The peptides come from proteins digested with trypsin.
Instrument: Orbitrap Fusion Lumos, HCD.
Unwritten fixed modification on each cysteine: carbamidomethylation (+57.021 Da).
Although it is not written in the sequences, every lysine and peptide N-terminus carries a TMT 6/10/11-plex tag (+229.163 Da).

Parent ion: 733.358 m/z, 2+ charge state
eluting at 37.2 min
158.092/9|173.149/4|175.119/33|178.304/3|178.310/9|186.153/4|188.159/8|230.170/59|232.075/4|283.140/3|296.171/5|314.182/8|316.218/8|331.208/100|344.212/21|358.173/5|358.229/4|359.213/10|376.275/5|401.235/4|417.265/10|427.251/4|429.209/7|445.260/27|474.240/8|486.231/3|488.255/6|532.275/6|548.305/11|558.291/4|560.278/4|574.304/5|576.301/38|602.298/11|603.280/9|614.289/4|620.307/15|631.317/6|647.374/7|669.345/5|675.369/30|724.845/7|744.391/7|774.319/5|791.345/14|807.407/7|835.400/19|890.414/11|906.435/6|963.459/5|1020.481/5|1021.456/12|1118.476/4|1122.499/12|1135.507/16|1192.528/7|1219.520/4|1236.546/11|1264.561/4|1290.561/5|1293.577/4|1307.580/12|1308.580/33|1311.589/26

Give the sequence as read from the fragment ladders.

At charge 2+, a precursor m/z of 733.358 gives a neutral mass of 1464.701 Da.

y series, C-terminal end first, starting from the mass of water plus a proton (19.018):
y1 175.119: +156.101 = R
y? 331.208: +156.089 = possibly R, or G + V
y? 560.278: +229.070 = possibly D + N
y? 631.317: +71.039 = A
y? 791.345: +160.028 = C(+57.02)
y? 890.414: +99.069 = V
y? 1021.456: +131.042 = M
y? 1122.499: +101.043 = T
Last y -> MH+ (whole peptide): 343.21 = N with the terminal +229.16

Series: b; read from: N-terminus; start: a proton (1.007):
b1 344.212: +343.205 = N with the terminal +229.16
b2 445.260: +101.048 = T
b3 576.301: +131.041 = M
b4 675.369: +99.068 = V
b5 835.400: +160.031 = C(+57.02)
b6 906.435: +71.035 = A
b7 963.459: +57.024 = G
b8 1020.481: +57.022 = G
b9 1135.507: +115.026 = D
b10 1192.528: +57.021 = G
Delta (MH+ - H2O - last b): 255.17 = possibly R + V

b 1192.528 plus y 175.119 differs from the neutral mass plus two protons by 99.07 = V

The matching sequence is NTMVCAGGDGVR, which has a calculated mass of 1464.702 Da.

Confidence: 0.99
Assignments: 158.09 = y1-NH3, 175.12 = y1, 230.17 = cleaved tag, 232.08 = internal-CA, 314.18 = y3-NH3, 316.22 = a1, 331.21 = y3, 344.21 = b1, 417.27 = a2, 427.25 = b2-H2O, 429.21 = y4-NH3, 445.26 = b2, 486.23 = y5-NH3, 548.31 = a3, 558.29 = b3-H2O, 560.28 = y6, 576.30 = b3, 614.29 = y7-NH3, 631.32 = y7, 647.37 = a4, 675.37 = b4, 724.85 = precursor-NH3^2+, 774.32 = y8-NH3, 791.35 = y8, 807.41 = a5, 835.40 = b5, 890.41 = y9, 906.44 = b6, 963.46 = b7, 1020.48 = b8, 1021.46 = y10, 1118.48 = b9-NH3, 1122.50 = y11, 1135.51 = b9, 1192.53 = b10